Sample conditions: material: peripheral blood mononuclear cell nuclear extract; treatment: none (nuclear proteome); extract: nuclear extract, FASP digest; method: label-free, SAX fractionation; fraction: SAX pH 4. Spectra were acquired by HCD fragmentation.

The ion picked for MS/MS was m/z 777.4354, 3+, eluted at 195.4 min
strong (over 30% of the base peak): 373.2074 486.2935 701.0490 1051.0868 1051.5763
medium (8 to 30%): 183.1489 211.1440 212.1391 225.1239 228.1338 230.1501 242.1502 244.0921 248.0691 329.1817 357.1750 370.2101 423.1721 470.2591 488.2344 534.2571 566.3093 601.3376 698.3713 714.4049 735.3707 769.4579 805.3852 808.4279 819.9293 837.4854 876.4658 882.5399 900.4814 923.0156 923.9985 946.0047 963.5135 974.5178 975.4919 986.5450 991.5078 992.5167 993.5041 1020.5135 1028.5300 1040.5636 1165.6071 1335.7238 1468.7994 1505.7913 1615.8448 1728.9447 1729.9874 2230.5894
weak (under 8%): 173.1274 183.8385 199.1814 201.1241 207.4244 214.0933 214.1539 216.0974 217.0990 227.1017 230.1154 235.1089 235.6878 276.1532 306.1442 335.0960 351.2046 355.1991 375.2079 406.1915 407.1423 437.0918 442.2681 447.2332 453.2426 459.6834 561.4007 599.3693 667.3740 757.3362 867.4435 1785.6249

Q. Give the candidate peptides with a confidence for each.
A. TKPLGTQVAVAVHQWLDIPEK (prob. 99%)

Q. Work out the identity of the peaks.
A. 212.14 [b2-H2O], 230.15 [b2], 242.15 [internal-AVA], 276.15 [y2], 329.18 [internal-TQV], 355.20 [y3-H2O], 373.21 [y3], 486.29 [y4], 701.05 [y19+++], 714.40 [y6], 900.48 [y7], 923.02 [b17++], 946.00 [y17++], 1028.53 [y8], 1051.09 [y19++], 1165.61 [y9], 1335.72 [y11], 1505.79 [y13], 1729.99 [b16]